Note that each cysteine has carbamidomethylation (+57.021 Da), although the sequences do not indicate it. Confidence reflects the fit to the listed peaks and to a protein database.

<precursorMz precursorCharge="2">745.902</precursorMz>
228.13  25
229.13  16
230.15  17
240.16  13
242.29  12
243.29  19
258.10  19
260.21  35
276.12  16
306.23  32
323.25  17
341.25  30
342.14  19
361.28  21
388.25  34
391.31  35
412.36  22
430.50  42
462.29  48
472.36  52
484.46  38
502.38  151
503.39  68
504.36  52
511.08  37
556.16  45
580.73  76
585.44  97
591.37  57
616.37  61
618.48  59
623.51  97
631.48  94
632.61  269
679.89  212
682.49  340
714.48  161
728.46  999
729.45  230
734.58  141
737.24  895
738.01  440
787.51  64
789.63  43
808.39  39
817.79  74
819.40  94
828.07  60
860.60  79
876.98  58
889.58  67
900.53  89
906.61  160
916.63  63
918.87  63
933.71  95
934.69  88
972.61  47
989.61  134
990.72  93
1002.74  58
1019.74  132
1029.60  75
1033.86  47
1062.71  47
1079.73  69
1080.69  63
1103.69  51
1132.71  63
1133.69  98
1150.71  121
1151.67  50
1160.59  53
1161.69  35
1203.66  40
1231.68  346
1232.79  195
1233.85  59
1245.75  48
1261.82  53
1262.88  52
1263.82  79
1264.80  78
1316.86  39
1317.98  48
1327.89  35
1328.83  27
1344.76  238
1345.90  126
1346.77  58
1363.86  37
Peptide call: NIIAYREENGAIK (prob. 0.99)
Modified residues: none
Formula: C65H107N19O21
Bonds covered: 10 of 12
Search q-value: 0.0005
Protein match: S1 RNA binding domain protein (NWMN_1969, A0A0H3KHW5)
Protein positions: 508-520
Species: Staphylococcus aureus
Observed mass: 1489.789 Da
Order not fixed by the main ion series: N1-I2, R6-E7
Marked peaks: b2 (228.13); y2-H2O (242.29); y2-NH3 (243.29); y2 (260.21); b3-H2O (323.25); b3 (341.25); y4 (388.25); b4 (412.36); y5-H2O (484.46); y5 (502.38); y5 M+1 (503.39); y11-H2O++ (623.51); y6 (631.48); y11++ (632.61); b6-NH3 (714.48); parent-H2O++ (737.24); b7 (860.60); y8 (916.63); b8-NH3 (972.61); b8 (989.61); b8 M+1 (990.72); y9 (1079.73); b9 (1103.69); y10-NH3 (1133.69); y10 (1150.71); y10 M+1 (1151.67); b10 (1160.59); b10 M+1 (1161.69); a11 (1203.66); b11 (1231.68); b11 M+1 (1232.79); y11-H2O (1245.75); y11 (1263.82); y11 M+1 (1264.80); b12 (1344.76); b12 M+1 (1345.90)

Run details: Origin (species): Staphylococcus aureus subsp. aureus str. Newman. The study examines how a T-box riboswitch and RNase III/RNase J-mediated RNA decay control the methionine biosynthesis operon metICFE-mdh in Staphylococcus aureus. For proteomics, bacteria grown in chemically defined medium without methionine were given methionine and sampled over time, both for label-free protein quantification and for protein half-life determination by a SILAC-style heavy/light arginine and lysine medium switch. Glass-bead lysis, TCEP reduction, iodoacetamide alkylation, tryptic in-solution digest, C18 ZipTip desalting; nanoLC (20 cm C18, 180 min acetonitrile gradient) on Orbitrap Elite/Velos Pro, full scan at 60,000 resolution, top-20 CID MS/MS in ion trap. Sample details: strain: Newman; material: cells; medium: chemically defined medium without methionine; treatment: methionine addition after methionine deprivation; dose: 10 mM methionine. The digesting enzyme was trypsin. Fragment m/z values are accurate only to about 0.5.